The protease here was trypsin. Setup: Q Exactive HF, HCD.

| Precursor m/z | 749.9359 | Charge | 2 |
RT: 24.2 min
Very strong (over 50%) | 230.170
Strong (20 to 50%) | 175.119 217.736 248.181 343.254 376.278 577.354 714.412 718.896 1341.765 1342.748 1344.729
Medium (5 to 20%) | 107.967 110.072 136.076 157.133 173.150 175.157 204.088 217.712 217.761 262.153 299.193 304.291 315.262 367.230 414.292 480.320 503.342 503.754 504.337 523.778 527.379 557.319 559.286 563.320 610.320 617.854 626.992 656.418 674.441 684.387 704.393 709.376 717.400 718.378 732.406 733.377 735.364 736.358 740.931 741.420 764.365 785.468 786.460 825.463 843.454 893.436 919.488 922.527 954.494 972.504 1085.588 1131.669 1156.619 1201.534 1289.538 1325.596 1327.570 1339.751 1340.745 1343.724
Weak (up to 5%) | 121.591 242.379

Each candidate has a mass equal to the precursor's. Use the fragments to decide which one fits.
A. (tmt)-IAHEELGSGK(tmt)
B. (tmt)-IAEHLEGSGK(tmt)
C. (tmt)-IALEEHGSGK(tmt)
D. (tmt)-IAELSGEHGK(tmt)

Chosen: C ((tmt)-IALEEHGSGK(tmt)).

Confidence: almost certain
Peak annotations: 110.072 immonium H; 230.170 cleaved tag; 315.262 a1; 343.254 b1; 376.278 y1; 414.292 b2; 527.379 b3; 577.354 y4; 656.418 b4; 714.412 y5; 740.931 p-H2O++; 741.420 p-NH3++; 785.468 b5; 825.463 y6-H2O; 843.454 y6; 922.527 b6; 954.494 y7-H2O; 972.504 y7; 1085.588 y8; 1156.619 y9